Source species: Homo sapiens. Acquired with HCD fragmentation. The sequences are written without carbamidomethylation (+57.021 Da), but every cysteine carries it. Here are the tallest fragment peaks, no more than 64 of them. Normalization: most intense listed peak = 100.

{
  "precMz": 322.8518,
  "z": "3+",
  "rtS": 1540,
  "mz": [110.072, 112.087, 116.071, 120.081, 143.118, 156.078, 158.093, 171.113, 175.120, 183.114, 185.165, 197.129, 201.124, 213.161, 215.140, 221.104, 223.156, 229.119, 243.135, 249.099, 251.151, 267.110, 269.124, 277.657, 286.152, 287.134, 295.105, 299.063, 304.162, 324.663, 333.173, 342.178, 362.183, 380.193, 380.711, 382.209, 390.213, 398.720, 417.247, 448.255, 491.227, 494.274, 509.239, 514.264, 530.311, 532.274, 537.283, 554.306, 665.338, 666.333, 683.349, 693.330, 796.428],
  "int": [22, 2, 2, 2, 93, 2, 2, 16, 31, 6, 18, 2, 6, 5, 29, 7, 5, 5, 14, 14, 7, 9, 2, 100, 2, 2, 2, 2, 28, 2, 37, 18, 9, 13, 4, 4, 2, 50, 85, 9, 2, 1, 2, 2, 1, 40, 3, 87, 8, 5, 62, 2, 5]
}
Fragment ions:
| m/z | ion |
|---|---|
| 175.120 | y1 +R |
| 304.162 | y2 +E |
| 417.247 | y3 +L |
| 554.306 | y4 +H |
| 277.657 | y4++ |
| 683.349 | y5 +E |
| 342.178 | y5++ |
| 796.428 | y6 +I |
| 398.720 | y6++ |
| 448.255 | y7++ +V |
| 171.113 | b2 +AV |
| 158.093 | y1-NH3 |
| 286.152 | y2-H2O |
| 287.134 | y2-NH3 |
| 537.283 | y4-NH3 |
| 665.338 | y5-H2O |
| 333.173 | y5-H2O++ |
| 143.118 | a2 |
| 185.165 | int(VI-CO) |
| 213.161 | int(VI) |
| 215.140 | int(IE-CO) |
| 223.156 | int(HL-CO) |
| 243.135 | int(IE) |
| 249.099 | int(EH-H2O) |
| 251.151 | int(HL) |
| 267.110 | int(EH) |
| 362.183 | int(IEH-H2O) |
| 380.193 | int(IEH) |
| 509.239 | int(EHLE) |
| 110.072 | immonium H |
| 112.087 | immonium R-NH3 |
Best match: AVIEHLER, secure, 99%
Mass error: +4.3 ppm | Backbone bonds with an ion: 7 of 7 | Protein match: Glutamyl-tRNA(Gln) amidotransferase subunit C, mitochondrial (GATC, O43716) | Position in protein: 35-42 | Species: Homo sapiens | Observed mass: 965.534 Da